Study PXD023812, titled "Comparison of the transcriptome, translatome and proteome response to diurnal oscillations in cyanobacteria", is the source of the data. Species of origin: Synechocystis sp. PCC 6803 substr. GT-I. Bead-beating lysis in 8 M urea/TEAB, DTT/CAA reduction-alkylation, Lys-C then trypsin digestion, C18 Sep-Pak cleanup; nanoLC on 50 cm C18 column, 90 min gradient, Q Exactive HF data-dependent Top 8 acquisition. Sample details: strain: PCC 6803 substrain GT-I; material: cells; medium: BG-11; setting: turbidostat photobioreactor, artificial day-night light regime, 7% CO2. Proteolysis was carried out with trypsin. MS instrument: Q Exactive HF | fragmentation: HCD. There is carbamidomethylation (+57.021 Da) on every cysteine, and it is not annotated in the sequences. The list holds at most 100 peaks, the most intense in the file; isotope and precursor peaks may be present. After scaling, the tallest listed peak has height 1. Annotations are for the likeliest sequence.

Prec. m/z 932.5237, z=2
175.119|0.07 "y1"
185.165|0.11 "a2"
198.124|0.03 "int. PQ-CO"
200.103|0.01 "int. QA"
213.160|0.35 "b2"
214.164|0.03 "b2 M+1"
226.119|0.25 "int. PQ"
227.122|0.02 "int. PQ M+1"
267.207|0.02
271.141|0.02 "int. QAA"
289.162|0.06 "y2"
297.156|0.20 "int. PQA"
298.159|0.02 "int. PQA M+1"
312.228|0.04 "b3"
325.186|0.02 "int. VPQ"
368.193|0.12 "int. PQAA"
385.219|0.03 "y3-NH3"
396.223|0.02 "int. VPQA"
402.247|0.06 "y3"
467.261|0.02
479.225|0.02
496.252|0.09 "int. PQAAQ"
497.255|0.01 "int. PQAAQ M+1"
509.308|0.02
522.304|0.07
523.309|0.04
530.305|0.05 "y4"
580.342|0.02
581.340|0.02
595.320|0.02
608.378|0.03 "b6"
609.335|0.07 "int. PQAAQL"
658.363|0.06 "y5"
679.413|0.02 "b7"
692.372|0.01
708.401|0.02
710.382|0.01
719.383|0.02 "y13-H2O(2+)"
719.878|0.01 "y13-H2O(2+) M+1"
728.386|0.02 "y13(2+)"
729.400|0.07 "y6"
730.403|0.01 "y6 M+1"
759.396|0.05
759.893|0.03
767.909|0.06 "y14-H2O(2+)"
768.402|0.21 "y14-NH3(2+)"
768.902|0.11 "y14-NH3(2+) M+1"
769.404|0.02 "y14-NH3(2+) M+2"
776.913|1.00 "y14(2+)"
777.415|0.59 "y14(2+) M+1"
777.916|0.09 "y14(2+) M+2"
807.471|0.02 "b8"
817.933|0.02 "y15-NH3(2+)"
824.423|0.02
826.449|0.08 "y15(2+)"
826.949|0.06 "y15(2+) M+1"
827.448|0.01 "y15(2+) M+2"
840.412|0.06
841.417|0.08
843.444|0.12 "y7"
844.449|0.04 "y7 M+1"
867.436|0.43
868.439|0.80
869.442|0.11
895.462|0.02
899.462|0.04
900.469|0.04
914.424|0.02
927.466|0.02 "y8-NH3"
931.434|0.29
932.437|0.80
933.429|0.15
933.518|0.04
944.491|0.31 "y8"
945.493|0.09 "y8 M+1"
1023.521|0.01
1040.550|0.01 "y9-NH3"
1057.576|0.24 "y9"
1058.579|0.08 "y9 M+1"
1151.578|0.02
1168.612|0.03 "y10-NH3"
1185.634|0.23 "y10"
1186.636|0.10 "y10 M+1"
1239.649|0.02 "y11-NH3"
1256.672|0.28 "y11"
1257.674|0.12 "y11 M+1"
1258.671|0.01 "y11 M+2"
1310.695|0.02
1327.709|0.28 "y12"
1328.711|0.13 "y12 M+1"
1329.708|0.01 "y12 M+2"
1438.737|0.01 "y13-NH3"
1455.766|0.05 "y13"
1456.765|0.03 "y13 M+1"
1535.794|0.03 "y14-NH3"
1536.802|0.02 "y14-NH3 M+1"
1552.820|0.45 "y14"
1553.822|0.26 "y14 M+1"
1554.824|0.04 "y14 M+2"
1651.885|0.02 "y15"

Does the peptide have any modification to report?
Modifications to report: none.

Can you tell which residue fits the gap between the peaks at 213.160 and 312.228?
Gap: 99.068 | Match: valine (V) | Residue mass: 99.068

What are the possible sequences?
VLVPQAAQLTNAQQLNR
Posterior probability: 0.99

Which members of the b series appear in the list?
b2, b3, b6, b7 and b8.

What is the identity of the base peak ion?
m/z 776.913: y14(2+), the last 14 residues (PQAAQLTNAQQLNR), charge 2+.

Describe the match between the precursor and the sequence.
That is an error of +0.1 ppm, since the calculated m/z is 932.5236.